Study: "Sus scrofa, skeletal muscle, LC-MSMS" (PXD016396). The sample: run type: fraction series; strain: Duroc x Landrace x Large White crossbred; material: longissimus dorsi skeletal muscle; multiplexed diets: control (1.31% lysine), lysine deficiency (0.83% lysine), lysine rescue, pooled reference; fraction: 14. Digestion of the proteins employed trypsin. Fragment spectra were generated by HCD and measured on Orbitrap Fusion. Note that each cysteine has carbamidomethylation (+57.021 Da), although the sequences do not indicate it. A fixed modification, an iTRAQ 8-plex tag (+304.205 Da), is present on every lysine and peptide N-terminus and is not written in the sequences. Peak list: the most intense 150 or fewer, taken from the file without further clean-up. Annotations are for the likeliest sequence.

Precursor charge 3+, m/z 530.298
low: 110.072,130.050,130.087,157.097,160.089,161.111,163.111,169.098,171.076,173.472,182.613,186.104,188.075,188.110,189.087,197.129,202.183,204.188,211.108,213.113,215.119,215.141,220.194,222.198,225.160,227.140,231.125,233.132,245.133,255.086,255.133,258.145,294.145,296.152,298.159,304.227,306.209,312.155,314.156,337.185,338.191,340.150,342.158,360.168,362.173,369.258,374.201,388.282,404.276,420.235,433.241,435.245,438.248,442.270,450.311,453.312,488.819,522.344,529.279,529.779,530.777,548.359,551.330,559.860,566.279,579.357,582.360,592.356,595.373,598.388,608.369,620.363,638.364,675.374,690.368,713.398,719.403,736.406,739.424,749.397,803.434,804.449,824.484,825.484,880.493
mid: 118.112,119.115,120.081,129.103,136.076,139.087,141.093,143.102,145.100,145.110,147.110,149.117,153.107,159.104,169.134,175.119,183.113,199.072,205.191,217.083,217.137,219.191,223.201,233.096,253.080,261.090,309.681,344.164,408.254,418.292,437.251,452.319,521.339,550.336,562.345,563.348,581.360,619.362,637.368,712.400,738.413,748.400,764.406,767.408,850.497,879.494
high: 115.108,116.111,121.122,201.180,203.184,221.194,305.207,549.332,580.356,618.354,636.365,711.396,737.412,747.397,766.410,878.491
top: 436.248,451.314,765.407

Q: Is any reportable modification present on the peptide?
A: None to report.

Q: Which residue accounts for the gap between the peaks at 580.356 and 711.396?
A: The match is methionine (M): gap 131.040, residue mass 131.040.

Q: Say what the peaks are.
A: reporter at 115.108, reporter at 116.111, reporter at 118.112, reporter at 119.115, reporter at 121.122, SE-CO internal at 189.087, SE-H2O internal at 199.072, SE internal at 217.083, ME-CO internal at 233.096, ME internal at 261.090, a1 at 408.254, b1 at 436.248, b1 isotope at 437.251, y1 at 451.314, y1 isotope at 452.319, a2 at 521.339, a2 isotope at 522.344, b2 at 549.332, b2 isotope at 550.336, y2-H2O at 562.345, y2-H2O isotope at 563.348, y2 at 580.356, y2 isotope at 581.360, y2 2nd isotope at 582.360, a3 at 608.369, b3-H2O at 618.354, b3-H2O isotope at 619.362, b3-H2O 2nd isotope at 620.363, b3 at 636.365, b3 isotope at 637.368, y3 at 711.396, y3 isotope at 712.400, y3 2nd isotope at 713.398, a4 at 737.412, a4 isotope at 738.413, b4-H2O at 747.397, b4-H2O isotope at 748.400, b4-H2O 2nd isotope at 749.397, b4 at 765.407, b4 isotope at 766.410, b4 2nd isotope at 767.408, y4 at 824.484, y4 isotope at 825.484, a5 at 850.497, b5 at 878.491, b5 isotope at 879.494, b5 2nd isotope at 880.493

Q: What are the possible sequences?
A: MLSEIMEK (firm, 99%)

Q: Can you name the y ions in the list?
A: y1, y2, y3 and y4.